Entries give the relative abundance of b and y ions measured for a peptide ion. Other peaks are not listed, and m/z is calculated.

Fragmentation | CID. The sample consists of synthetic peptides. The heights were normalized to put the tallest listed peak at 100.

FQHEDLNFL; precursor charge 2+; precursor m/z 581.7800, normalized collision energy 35
(276.134 : 2) <b(2)>;
(279.170 : 21) <y(2)>;
(393.213 : 4) <y(3)>;
(413.193 : 3) <b(3)>;
(442.698 : 6) <b(7)^2>;
(444.217 : 1) <y(7)^2>;
(506.297 : 2) <y(4)>;
(508.246 : 86) <y(8)^2>;
(516.233 : 100) <b(8)^2>;
(542.236 : 3) <b(4)>;
(657.263 : 5) <b(5)>;
(770.347 : 15) <b(6)>;
(884.390 : 41) <b(7)>;
(887.426 : 1) <y(7)>;
(1015.484 : 2) <y(8)>;
(1031.458 : 10) <b(8)>

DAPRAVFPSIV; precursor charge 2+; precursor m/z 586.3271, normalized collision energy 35
(231.170 : 3) <y(2)>;
(415.255 : 68) <y(4)>;
(427.730 : 7) <b(8)^2>;
(444.769 : 2) <y(8)^2>;
(471.246 : 5) <b(9)^2>;
(493.295 : 24) <y(9)^2>;
(527.788 : 100) <b(10)^2>;
(528.814 : 19) <y(10)^2>;
(562.324 : 44) <y(5)>;
(610.331 : 39) <b(6)>;
(757.399 : 88) <b(7)>;
(941.484 : 10) <b(9)>;
(985.583 : 2) <y(9)>;
(1054.568 : 2) <b(10)>;
(1056.620 : 5) <y(10)>

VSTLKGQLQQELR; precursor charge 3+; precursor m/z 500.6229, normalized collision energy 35
(187.108 : 9) <b(2)>;
(288.155 : 3) <b(3)>;
(417.246 : 3) <y(3)>;
(478.282 : 6) <b(9)^2>;
(486.267 : 9) <y(8)^2>;
(545.304 : 17) <y(4)>;
(550.315 : 6) <y(9)^2>;
(606.857 : 11) <y(10)^2>;
(657.380 : 100) <y(11)^2>;
(673.363 : 6) <y(5)>;
(700.896 : 37) <y(12)^2>

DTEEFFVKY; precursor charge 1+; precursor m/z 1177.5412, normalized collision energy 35
(346.124 : 5) <b(3)>;
(409.245 : 11) <y(3)>;
(475.167 : 26) <b(4)>;
(556.313 : 23) <y(4)>;
(622.235 : 52) <b(5)>;
(703.381 : 45) <y(5)>;
(769.304 : 100) <b(6)>;
(832.424 : 38) <y(6)>;
(868.372 : 79) <b(7)>;
(961.467 : 6) <y(7)>;
(996.467 : 4) <b(8)>;
(1062.514 : 55) <y(8)>

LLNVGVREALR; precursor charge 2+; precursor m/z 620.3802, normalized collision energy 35
(175.119 : 8) <y(1)>;
(227.175 : 17) <b(2)>;
(288.203 : 5) <y(2)>;
(322.696 : 3) <y(5)^2>;
(341.218 : 33) <b(3)>;
(359.240 : 49) <y(3)>;
(372.230 : 3) <y(6)^2>;
(400.741 : 7) <y(7)^2>;
(440.287 : 5) <b(4)>;
(441.264 : 5) <b(8)^2>;
(450.275 : 24) <y(8)^2>;
(476.782 : 3) <b(9)^2>;
(488.283 : 31) <y(4)>;
(497.308 : 5) <b(5)>;
(507.296 : 31) <y(9)^2>;
(563.838 : 21) <y(10)^2>;
(596.377 : 4) <b(6)>;
(644.384 : 5) <y(5)>;
(743.452 : 4) <y(6)>;
(752.478 : 17) <b(7)>;
(800.474 : 13) <y(7)>;
(881.520 : 55) <b(8)>;
(899.542 : 4) <y(8)>;
(952.557 : 21) <b(9)>;
(1013.585 : 36) <y(9)>;
(1065.641 : 100) <b(10)>

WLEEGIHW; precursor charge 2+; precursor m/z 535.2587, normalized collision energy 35
(205.097 : 5) <y(1)>;
(300.171 : 31) <b(2)>;
(342.156 : 17) <y(2)>;
(385.677 : 1) <y(6)^2>;
(429.213 : 9) <b(3)>;
(433.214 : 3) <b(7)^2>;
(442.219 : 4) <y(7)^2>;
(455.240 : 12) <y(3)>;
(512.262 : 34) <y(4)>;
(558.256 : 4) <b(4)>;
(615.277 : 2) <b(5)>;
(641.304 : 17) <y(5)>;
(728.361 : 6) <b(6)>;
(770.347 : 100) <y(6)>;
(865.420 : 5) <b(7)>;
(883.431 : 11) <y(7)>

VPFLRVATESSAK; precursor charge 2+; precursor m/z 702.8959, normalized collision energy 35
(218.150 : 6) <y(2)>;
(305.182 : 7) <y(3)>;
(344.197 : 4) <b(3)>;
(356.729 : 2) <b(6)^2>;
(392.214 : 37) <y(4)>;
(442.771 : 3) <b(8)^2>;
(457.281 : 8) <b(4)>;
(474.759 : 2) <y(9)^2>;
(507.293 : 2) <b(9)^2>;
(521.257 : 9) <y(5)>;
(531.301 : 6) <y(10)^2>;
(550.809 : 4) <b(10)^2>;
(594.325 : 3) <b(11)^2>;
(604.835 : 13) <y(11)^2>;
(613.382 : 17) <b(5)>;
(622.304 : 21) <y(6)>;
(629.843 : 3) <b(12)^2>;
(653.362 : 100) <y(12)^2>;
(712.450 : 3) <b(6)>;
(783.488 : 24) <b(7)>;
(792.410 : 16) <y(8)>;
(884.535 : 12) <b(8)>;
(948.511 : 8) <y(9)>;
(1013.578 : 71) <b(9)>;
(1061.595 : 8) <y(10)>;
(1100.610 : 19) <b(10)>;
(1187.642 : 23) <b(11)>;
(1208.663 : 11) <y(11)>;
(1258.679 : 55) <b(12)>;
(1305.716 : 3) <y(12)>

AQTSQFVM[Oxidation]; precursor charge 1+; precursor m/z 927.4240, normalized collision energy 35
(301.151 : 3) <b(3)>;
(388.183 : 2) <b(4)>;
(412.190 : 12) <y(3)>;
(516.241 : 10) <b(5)>;
(540.249 : 21) <y(4)>;
(627.281 : 36) <y(5)>;
(663.310 : 52) <b(6)>;
(728.328 : 47) <y(6)>;
(762.378 : 100) <b(7)>

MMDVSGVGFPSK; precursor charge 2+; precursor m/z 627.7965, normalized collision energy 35
(234.145 : 4) <y(2)>;
(263.088 : 15) <b(2)>;
(331.198 : 68) <y(3)>;
(346.192 : 6) <y(7)^2>;
(378.115 : 29) <b(3)>;
(477.184 : 24) <b(4)>;
(478.266 : 37) <y(4)>;
(496.756 : 2) <y(10)^2>;
(535.287 : 64) <y(5)>;
(562.276 : 5) <y(11)^2>;
(564.216 : 14) <b(5)>;
(621.237 : 3) <b(6)>;
(634.356 : 6) <y(6)>;
(691.377 : 42) <y(7)>;
(720.305 : 33) <b(7)>;
(777.327 : 24) <b(8)>;
(778.409 : 100) <y(8)>;
(877.478 : 27) <y(9)>;
(924.395 : 69) <b(9)>;
(992.505 : 91) <y(10)>;
(1021.448 : 2) <b(10)>;
(1108.480 : 4) <b(11)>;
(1123.545 : 11) <y(11)>

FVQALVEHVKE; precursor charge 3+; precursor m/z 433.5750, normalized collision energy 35
(148.060 : 8) <y(1)>;
(247.144 : 54) <b(2)>;
(321.166 : 8) <y(5)^2>;
(370.701 : 4) <y(6)^2>;
(375.224 : 8) <y(3)>;
(462.751 : 38) <b(8)^2>;
(526.790 : 100) <y(9)^2>;
(576.325 : 12) <y(10)^2>;
(641.325 : 12) <y(5)>

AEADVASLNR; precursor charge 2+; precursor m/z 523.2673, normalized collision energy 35
(175.119 : 10) <y(1)>;
(201.087 : 18) <b(2)>;
(272.124 : 8) <b(3)>;
(289.162 : 18) <y(2)>;
(330.195 : 2) <y(6)^2>;
(387.151 : 11) <b(4)>;
(387.709 : 5) <y(7)^2>;
(402.246 : 18) <y(3)>;
(423.227 : 10) <y(8)^2>;
(486.219 : 48) <b(5)>;
(487.749 : 12) <y(9)^2>;
(489.278 : 71) <y(4)>;
(557.257 : 22) <b(6)>;
(560.315 : 100) <y(5)>;
(644.289 : 6) <b(7)>;
(659.383 : 20) <y(6)>;
(757.373 : 7) <b(8)>;
(774.410 : 17) <y(7)>;
(845.448 : 30) <y(8)>;
(871.416 : 4) <b(9)>

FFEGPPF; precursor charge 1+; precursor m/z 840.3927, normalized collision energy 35
(263.139 : 16) <y(2)>;
(295.144 : 1) <b(2)>;
(360.192 : 100) <y(3)>;
(417.213 : 40) <y(4)>;
(481.208 : 1) <b(4)>;
(546.256 : 21) <y(5)>;
(578.261 : 13) <b(5)>;
(675.314 : 30) <b(6)>;
(693.324 : 5) <y(6)>

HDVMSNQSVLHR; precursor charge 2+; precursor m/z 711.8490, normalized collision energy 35
(253.093 : 48) <b(2)>;
(312.178 : 17) <y(2)>;
(352.162 : 31) <b(3)>;
(425.262 : 38) <y(3)>;
(450.187 : 7) <b(8)^2>;
(470.752 : 7) <y(8)^2>;
(483.202 : 38) <b(4)>;
(524.330 : 14) <y(4)>;
(536.272 : 7) <y(9)^2>;
(556.264 : 7) <b(10)^2>;
(570.234 : 14) <b(5)>;
(585.806 : 17) <y(10)^2>;
(611.362 : 31) <y(5)>;
(624.793 : 7) <b(11)^2>;
(643.320 : 55) <y(11)^2>;
(684.277 : 34) <b(6)>;
(739.421 : 14) <y(6)>;
(812.336 : 14) <b(7)>;
(853.464 : 21) <y(7)>;
(899.368 : 7) <b(8)>;
(940.496 : 62) <y(8)>;
(998.436 : 31) <b(9)>;
(1071.536 : 83) <y(9)>;
(1111.520 : 21) <b(10)>;
(1170.605 : 100) <y(10)>;
(1248.579 : 24) <b(11)>;
(1285.632 : 17) <y(11)>

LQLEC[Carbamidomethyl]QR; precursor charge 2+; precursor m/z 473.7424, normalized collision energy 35
(175.119 : 3) <y(1)>;
(242.150 : 36) <b(2)>;
(303.178 : 2) <y(2)>;
(353.171 : 4) <y(5)^2>;
(355.234 : 9) <b(3)>;
(417.200 : 8) <y(6)^2>;
(463.208 : 8) <y(3)>;
(484.277 : 2) <b(4)>;
(592.251 : 21) <y(4)>;
(705.335 : 100) <y(5)>;
(772.366 : 2) <b(6)>;
(833.393 : 1) <y(6)>